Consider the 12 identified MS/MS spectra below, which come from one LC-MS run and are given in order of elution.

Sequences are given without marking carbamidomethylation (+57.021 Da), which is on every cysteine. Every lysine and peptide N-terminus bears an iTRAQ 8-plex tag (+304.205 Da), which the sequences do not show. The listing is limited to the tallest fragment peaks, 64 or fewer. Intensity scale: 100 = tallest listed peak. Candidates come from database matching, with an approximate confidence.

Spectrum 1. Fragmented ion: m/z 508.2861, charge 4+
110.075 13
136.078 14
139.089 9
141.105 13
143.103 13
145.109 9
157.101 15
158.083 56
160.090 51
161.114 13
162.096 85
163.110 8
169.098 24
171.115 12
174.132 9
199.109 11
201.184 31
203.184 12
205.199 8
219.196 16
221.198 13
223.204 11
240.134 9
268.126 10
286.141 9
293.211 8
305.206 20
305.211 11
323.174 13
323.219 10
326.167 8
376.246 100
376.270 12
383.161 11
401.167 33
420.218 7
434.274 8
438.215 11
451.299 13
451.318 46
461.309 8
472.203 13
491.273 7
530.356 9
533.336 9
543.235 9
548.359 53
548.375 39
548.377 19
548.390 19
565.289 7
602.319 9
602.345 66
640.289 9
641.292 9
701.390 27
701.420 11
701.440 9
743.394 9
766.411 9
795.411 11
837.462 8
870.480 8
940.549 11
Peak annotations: 240.134: internal PAA; 286.141: internal PTS; 305.211: intact tag; 376.246: b1; 401.167: internal PTSD; 451.318: y1; 472.203: internal PTSDA; 548.375: y2; 602.345: b3; 701.420: b4; 940.549: b7
Candidate: APEVPAAPTSDAAPK (confidence 90%)
Monoisotopic mass: 2029.1305 Da
Bonds covered: 6 of 14
Taxon: Felis catus

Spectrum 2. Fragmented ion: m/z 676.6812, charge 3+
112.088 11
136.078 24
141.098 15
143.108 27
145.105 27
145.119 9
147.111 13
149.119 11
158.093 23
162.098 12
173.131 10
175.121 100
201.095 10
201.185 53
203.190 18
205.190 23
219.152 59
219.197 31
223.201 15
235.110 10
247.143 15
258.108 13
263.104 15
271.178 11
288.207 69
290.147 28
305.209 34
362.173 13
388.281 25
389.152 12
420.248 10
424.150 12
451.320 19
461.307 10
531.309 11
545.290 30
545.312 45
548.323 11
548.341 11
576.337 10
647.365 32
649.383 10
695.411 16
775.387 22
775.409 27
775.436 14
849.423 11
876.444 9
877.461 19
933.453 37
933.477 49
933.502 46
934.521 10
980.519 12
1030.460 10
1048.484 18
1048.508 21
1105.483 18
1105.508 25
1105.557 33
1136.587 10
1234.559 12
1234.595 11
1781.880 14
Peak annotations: 112.088: imm. R-NH3; 136.078: imm. Y; 158.093: y1-NH3; 175.121: y1; 271.178: y2-NH3; 288.207: y2; 420.248: b1; 545.312: b7²⁺; 647.365: b3; 933.502: b6
Candidate: DNLSAQRVYEMEIR (confidence 90%)
Monoisotopic mass: 2027.0413 Da
Bonds covered: 6 of 13
Taxon: Felis catus

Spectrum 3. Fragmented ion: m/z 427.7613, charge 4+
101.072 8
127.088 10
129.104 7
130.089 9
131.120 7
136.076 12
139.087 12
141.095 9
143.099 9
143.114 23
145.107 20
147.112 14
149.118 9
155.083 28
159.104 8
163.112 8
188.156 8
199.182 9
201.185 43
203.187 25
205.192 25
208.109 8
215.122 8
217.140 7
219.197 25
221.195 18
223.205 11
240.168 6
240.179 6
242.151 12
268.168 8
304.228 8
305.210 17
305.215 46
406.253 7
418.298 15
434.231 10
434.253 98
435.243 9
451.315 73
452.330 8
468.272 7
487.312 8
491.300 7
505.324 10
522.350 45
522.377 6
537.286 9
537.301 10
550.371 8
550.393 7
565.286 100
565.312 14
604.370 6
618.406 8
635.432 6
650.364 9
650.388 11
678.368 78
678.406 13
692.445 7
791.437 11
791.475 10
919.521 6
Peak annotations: 305.210: intact tag; 406.253: a1; 434.253: b1; 451.315: y1; 505.324: y2-NH3; 522.350: y2; 537.301: a2; 565.286: b2; 618.406: y3-NH3; 635.432: y3; 650.388: a3; 678.368: b3; 692.445: y4; 791.475: b4; 919.521: b5
Candidate: EMIIQPGIAK (confidence 99%)
Monoisotopic mass: 1707.0214 Da
Bonds covered: 9 of 9
Taxon: Felis catus

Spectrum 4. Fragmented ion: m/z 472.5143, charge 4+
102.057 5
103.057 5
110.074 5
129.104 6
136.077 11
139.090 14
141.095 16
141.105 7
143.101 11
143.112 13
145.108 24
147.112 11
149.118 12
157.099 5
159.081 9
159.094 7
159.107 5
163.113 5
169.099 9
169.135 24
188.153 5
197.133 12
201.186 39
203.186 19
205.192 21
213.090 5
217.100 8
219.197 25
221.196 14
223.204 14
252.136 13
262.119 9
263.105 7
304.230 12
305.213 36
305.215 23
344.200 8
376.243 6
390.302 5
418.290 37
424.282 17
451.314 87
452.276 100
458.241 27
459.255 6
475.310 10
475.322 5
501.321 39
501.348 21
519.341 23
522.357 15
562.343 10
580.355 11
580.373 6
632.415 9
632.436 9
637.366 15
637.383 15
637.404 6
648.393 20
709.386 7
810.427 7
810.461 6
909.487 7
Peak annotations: 424.282: a1; 451.314: y1; 452.276: b1; 562.343: y2-H2O; 580.355: y2; 648.393: b3
Candidate: FPVFNPATEEK (confidence 99%)
Monoisotopic mass: 1886.0399 Da
Bonds covered: 4 of 10
Taxon: Felis catus

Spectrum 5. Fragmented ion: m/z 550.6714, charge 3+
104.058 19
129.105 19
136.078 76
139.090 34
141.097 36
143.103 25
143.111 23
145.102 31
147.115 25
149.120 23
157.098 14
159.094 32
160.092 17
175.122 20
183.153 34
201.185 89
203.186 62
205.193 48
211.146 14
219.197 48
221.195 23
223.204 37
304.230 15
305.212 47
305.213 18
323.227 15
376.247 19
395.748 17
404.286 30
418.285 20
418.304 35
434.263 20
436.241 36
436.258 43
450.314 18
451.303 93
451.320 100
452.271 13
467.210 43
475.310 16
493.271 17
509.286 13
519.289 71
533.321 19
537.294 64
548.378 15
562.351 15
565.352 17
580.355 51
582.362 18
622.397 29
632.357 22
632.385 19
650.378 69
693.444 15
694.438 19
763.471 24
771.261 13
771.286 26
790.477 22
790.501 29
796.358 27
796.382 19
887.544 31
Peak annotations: 305.212: intact tag; 395.748: y4²⁺; 436.258: b1; 451.320: y1; 519.289: b2-H2O; 537.294: b2; 562.351: y2-H2O; 580.355: y2; 622.397: a3; 632.385: b3-H2O; 650.378: b3; 693.444: y3; 763.471: b4; 790.501: y4; 887.544: y5
Candidate: MTILPPLEK (confidence 99%)
Monoisotopic mass: 1649.0047 Da
Bonds covered: 8 of 8
Taxon: Felis catus

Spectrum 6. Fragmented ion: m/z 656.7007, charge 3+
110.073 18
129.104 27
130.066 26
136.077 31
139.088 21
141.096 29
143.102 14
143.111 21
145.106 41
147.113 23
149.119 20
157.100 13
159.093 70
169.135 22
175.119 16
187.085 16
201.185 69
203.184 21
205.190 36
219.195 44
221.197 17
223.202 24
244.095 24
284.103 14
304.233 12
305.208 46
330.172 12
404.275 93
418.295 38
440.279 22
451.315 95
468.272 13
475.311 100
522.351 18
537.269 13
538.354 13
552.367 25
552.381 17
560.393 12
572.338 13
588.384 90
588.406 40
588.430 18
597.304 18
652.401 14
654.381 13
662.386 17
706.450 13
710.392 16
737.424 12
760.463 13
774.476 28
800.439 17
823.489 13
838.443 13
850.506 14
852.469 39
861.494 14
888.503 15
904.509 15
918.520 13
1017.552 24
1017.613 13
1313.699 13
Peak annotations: 159.093: imm. W; 305.208: intact tag; 404.275: b1; 451.315: y1; 475.311: b2; 552.367: y2; 560.393: a3; 588.406: b3; 774.476: b4; 852.469: y5; 888.503: b5; 1017.552: b6
Candidate: VALWNEVDGQTK (confidence 99%)
Monoisotopic mass: 1967.0937 Da
Bonds covered: 9 of 11
Taxon: Felis catus

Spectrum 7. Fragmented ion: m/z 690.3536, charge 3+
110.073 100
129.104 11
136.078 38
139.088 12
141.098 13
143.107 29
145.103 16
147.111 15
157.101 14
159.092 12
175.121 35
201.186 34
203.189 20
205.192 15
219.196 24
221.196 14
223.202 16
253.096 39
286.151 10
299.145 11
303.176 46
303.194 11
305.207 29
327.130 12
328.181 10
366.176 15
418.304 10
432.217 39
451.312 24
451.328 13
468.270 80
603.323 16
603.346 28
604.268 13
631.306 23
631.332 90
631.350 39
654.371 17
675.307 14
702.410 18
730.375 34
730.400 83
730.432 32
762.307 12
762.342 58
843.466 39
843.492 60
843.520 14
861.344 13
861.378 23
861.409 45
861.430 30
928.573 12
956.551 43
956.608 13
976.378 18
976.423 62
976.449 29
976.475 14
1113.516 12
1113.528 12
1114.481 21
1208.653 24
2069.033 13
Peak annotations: 110.073: imm. H; 136.078: imm. Y; 175.121: y1; 286.151: y2-NH3; 303.176: y2; 366.176: internal LHD; 432.217: y3; 468.270: b1; 603.346: a2; 604.268: y5; 631.332: b2; 654.371: b8²⁺; 675.307: y6; 702.410: a3; 730.400: b3; 762.342: y7; 843.492: b4; 861.409: y8; 976.423: y9; 1208.653: b7
Candidate: YYVLLHDVSAGDEQR (confidence 99%)
Monoisotopic mass: 2068.0532 Da
Bonds covered: 12 of 14
Taxon: Felis catus

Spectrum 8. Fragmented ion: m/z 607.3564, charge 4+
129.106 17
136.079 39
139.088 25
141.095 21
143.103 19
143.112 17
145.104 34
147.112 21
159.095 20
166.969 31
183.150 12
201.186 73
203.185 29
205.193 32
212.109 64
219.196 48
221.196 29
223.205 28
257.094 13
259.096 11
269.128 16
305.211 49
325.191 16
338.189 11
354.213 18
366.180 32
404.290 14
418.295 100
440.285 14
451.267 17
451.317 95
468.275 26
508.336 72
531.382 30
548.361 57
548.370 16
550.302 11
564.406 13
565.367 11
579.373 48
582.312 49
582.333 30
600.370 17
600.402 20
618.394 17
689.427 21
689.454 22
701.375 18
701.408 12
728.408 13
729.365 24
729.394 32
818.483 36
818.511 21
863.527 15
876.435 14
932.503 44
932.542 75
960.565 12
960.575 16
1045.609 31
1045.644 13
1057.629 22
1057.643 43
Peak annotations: 305.211: intact tag; 418.295: b1; 451.317: y1; 508.336: y2; 531.382: b2; 579.373: y3; 600.402: b3-H2O; 689.454: b4; 818.483: b5; 863.527: y7; 932.542: b6; 960.575: y8; 1045.609: b7; 1057.629: y9
Candidate: ILSAENIPNLPPGGGLAGK (confidence 99%)
Monoisotopic mass: 2425.4154 Da
Bonds covered: 12 of 18
Taxon: Felis catus

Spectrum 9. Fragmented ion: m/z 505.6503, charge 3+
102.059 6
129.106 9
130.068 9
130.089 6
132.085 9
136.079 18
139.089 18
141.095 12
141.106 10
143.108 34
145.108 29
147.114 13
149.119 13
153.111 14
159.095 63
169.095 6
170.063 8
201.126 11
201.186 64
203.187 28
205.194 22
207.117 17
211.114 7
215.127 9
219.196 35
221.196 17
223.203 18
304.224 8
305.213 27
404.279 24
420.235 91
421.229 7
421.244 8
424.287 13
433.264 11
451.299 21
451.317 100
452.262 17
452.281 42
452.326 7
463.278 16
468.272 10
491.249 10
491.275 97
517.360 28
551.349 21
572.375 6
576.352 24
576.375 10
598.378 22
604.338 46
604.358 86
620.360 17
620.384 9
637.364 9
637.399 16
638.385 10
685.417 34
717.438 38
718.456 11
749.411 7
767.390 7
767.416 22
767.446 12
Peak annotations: 305.213: intact tag; 420.235: b1; 451.317: y1; 463.278: a2; 491.275: b2; 598.378: y2; 604.358: b3; 685.417: y3; 717.438: b4
Candidate: DALLLSFK (confidence 99%)
Monoisotopic mass: 1513.9329 Da
Bonds covered: 7 of 7
Taxon: Felis catus

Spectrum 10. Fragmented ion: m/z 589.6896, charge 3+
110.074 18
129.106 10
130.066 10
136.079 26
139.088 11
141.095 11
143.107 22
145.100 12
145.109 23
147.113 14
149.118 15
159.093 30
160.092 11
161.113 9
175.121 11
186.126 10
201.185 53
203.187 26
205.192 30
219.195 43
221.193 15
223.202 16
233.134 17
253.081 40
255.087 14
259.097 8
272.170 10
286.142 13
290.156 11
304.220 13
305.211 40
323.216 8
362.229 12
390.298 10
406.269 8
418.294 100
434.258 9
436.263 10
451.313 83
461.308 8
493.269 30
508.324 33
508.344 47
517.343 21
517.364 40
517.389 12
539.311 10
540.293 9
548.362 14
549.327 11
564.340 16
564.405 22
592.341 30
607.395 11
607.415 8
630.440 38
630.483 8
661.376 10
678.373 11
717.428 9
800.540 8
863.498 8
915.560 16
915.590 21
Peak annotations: 305.211: intact tag; 390.298: a1; 418.294: b1; 451.313: y1; 508.344: y2; 517.364: b2; 607.415: y3; 630.440: b3; 800.540: b5; 915.590: b6
Candidate: IVLLGDMNVGK (confidence 99%)
Monoisotopic mass: 1766.0586 Da
Bonds covered: 8 of 10
Taxon: Felis catus

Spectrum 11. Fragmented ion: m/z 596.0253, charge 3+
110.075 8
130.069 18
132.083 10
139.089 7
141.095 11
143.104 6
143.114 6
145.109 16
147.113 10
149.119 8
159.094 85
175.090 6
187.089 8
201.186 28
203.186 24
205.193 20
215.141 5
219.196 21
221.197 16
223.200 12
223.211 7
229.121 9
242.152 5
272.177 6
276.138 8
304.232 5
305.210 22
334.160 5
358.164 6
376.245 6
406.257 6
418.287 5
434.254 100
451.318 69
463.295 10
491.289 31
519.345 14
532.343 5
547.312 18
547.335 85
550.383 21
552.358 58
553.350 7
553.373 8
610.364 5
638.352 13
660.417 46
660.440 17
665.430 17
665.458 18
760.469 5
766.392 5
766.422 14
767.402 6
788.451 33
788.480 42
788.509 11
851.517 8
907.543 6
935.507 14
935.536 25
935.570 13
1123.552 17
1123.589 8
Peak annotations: 159.094: imm. W; 305.210: intact tag; 406.257: a1; 434.254: b1; 451.318: y1; 491.289: y5-NH3²⁺; 519.345: a2; 547.335: b2; 552.358: y2; 660.417: b3; 665.458: y3; 788.480: b4; 851.517: y4; 907.543: a5; 935.536: b5
Candidate: EIIQFWLTK (confidence 99%)
Monoisotopic mass: 1785.0650 Da
Bonds covered: 8 of 8
Taxon: Felis catus

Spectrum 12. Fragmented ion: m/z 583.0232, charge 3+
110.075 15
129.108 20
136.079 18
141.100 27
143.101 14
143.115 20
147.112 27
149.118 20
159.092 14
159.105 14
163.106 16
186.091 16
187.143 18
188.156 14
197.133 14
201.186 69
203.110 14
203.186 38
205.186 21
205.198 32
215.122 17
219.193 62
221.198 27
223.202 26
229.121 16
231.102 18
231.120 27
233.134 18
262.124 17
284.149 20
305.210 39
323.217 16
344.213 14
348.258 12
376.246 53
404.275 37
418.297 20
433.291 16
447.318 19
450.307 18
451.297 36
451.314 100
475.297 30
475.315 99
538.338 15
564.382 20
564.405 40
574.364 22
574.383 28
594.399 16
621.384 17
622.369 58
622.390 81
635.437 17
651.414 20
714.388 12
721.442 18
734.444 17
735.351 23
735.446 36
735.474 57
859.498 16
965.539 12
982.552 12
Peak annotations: 305.210: intact tag; 348.258: a1; 376.246: b1; 447.318: a2; 451.314: y1; 475.315: b2; 564.405: y2; 594.399: a3; 622.390: b3; 635.437: y3; 735.474: b4
Candidate: AVFLFTEALK (confidence 99%)
Monoisotopic mass: 1746.0541 Da
Bonds covered: 7 of 9
Taxon: Felis catus

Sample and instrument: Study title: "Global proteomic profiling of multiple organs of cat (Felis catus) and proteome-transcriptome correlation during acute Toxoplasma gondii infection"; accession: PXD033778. The sample derives from Felis catus. Experimental condition: time: 7 days post-infection. The peptides result from digestion with trypsin. Instrument = TripleTOF 5600.